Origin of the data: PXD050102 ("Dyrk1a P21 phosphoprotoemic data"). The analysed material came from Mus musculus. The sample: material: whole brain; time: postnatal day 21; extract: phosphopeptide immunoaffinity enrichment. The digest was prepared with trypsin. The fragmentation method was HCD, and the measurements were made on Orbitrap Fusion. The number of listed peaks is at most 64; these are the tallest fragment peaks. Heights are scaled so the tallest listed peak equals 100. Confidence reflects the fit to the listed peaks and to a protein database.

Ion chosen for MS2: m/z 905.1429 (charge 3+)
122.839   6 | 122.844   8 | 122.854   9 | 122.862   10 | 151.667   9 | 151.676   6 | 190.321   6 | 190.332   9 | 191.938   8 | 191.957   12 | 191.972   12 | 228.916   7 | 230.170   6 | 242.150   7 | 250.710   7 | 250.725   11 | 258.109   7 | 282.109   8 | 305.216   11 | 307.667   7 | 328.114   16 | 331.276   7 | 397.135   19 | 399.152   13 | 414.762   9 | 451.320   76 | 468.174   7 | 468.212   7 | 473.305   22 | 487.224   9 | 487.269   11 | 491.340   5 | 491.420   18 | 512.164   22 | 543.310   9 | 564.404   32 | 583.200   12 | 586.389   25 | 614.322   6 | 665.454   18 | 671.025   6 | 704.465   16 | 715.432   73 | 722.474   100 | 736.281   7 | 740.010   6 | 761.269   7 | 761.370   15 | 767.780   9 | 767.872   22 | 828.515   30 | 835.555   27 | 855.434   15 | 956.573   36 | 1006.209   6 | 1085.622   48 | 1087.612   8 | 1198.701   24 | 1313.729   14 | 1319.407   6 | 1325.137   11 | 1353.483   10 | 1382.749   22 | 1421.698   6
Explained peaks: 242.150 [internal LQ], 258.109 [internal QE], 305.216 [tag ion], 328.114 [internal PDD], 399.152 [internal PDDA], 451.320 [y1], 473.305 [b2], 564.404 [y2], 586.389 [b3], 665.454 [y3], 704.465 [y4-H2O], 715.432 [b4], 722.474 [y4], 828.515 [b5], 835.555 [y5], 956.573 [b6], 1085.622 [b7], 1198.701 [b8], 1313.729 [b9], 1382.749 [b10-H3PO4]
What it could be: {"(tmtpro)-PALELQELDS(ph)PDDAIGTIK(tmtpro)": "firm"}
Modifications: a TMTpro tag on the N-terminus, phosphorylation on S10 and a TMTpro tag on K19
Chemical formula: C104[13C]14H196N23[15N]4O42P
Monoisotopic mass: 2712.4120 Da
Precursor error: -1.9 ppm
Bond coverage: 13 of 18
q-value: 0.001